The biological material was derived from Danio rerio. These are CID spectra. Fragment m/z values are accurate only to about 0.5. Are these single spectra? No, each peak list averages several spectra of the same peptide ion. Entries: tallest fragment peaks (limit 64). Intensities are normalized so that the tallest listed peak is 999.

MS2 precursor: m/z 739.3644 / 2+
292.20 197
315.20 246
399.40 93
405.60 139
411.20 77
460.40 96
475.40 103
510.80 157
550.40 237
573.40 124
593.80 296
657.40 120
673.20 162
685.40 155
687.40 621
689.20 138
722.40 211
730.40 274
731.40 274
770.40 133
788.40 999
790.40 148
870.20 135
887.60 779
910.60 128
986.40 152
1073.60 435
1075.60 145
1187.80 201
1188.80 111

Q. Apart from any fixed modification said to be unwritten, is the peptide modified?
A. Yes. Present: carbamidomethylation on C9.

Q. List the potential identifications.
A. YQLSVVTHC[Carbamidomethyl]SAGR (confidence 0.99)

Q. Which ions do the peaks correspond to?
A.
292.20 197 b2
315.20 246 none
399.40 93 none
405.60 139 none
411.20 77 none
460.40 96 none
475.40 103 b4-NH3
510.80 157 none
550.40 237 y5
573.40 124 b5-H2O
593.80 296 y11 2+
657.40 120 none
673.20 162 none
685.40 155 none
687.40 621 y6
689.20 138 none
722.40 211 none
730.40 274 precursor-H2O 2+
731.40 274 none
770.40 133 y7-H2O
788.40 999 y7
790.40 148 none
870.20 135 none
887.60 779 y8
910.60 128 b8-H2O
986.40 152 y9
1073.60 435 y10
1075.60 145 none
1187.80 201 none
1188.80 111 none

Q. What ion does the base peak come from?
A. Identity of m/z 788.40: y7 - the last 7 residues (THCSAGR), charge 1+.

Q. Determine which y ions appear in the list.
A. y5, y6, y7, y8, y9, y10 and y11.

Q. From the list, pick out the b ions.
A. b2.

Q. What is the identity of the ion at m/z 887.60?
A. The peak at m/z 887.60 belongs to y8, i.e. the last 8 residues (VTHCSAGR), charge 1+.